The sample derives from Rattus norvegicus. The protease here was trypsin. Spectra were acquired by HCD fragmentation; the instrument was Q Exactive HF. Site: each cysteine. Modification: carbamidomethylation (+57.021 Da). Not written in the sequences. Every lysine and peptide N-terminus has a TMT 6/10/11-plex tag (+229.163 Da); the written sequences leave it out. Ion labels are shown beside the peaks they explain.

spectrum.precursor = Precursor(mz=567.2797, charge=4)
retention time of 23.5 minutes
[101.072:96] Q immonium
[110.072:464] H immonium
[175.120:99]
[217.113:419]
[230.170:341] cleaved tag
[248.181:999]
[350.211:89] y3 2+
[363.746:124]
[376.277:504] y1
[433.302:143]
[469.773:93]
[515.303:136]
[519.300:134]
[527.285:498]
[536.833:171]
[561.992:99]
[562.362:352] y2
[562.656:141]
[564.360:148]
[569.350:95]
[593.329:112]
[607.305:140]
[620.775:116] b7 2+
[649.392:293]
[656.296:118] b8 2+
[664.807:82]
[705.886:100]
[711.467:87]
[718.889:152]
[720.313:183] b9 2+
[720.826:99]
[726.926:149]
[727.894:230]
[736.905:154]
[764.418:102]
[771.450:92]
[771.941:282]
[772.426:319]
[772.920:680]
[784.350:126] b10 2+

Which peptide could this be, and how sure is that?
{"RFEECCEAQQHWK": "99%"}

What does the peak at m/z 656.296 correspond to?
The annotation at m/z 656.296 is b8 2+, which stands for the first 8 residues (RFEECCEA), charge 2+.

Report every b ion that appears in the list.
b7, b8, b9 and b10.

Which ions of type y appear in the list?
y1, y2 and y3.

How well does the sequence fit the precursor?
By calculation the m/z is 567.2779, which means an error of +3.2 ppm.